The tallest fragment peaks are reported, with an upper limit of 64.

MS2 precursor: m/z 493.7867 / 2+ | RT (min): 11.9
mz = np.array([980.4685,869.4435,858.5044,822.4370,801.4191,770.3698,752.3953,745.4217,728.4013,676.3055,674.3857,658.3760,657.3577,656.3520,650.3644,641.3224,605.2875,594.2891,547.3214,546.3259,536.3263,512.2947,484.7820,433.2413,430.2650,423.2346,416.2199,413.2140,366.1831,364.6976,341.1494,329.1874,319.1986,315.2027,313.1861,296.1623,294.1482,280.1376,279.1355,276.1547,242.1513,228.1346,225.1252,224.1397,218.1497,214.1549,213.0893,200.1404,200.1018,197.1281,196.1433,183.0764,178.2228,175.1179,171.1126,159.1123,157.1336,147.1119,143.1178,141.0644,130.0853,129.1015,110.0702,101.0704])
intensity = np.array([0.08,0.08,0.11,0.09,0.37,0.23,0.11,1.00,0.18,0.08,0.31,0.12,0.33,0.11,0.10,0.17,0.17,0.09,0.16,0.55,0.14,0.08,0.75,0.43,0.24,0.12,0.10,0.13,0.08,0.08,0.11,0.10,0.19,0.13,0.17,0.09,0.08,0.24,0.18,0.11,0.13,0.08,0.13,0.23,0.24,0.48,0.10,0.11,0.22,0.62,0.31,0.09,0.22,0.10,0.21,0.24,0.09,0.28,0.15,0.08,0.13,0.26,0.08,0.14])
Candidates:
1) QLAQINTAK, probability 0.99
Chemical formula: C42H75N13O14; Theoretical neutral mass: 985.5556 Da; Explained intensity: 57%; Backbone bonds with an ion: 8 of 8; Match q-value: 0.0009; Precursor neutral mass: 985.559 Da
Labelled peaks:
ion	m/z
y7	745.4217
prec-H2O^2	484.7820
y5	546.3259
a2	214.1549
y4	433.2413
y6-NH3	657.3577
y6	674.3857
y1	147.1119
y1-H2O	129.1015
y2	218.1497
b2-H2O	224.1397
AQ internal	200.1018
y3	319.1986
y7-NH3	728.4013
b3	313.1861
b5-H2O	536.3263
a1	101.0704
b2	242.1513
y1-NH3	130.0853
b2-NH3	225.1252
b4-H2O	423.2346
y8	858.5044
y2-H2O	200.1404
b7-NH3	752.3953
y6-NH3^2	329.1874
b6-H2O	650.3644
y4-NH3	416.2199
b3-NH3	296.1623
IN internal	228.1346
y7-NH3^2	364.6976
Probably co-isolated: VATPDQVEEVHEK (3+, m/z 494.25): b2 171.1126, y2 276.1547, y3 413.2140, y5 641.3224, y6 770.3698, y7 869.4435

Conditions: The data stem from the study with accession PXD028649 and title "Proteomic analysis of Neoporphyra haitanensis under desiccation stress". The sample analysed here came from Pyropia haitanensis. The digestion used trypsin. Peptides were fragmented with HCD and the spectra were recorded on Orbitrap Fusion Lumos.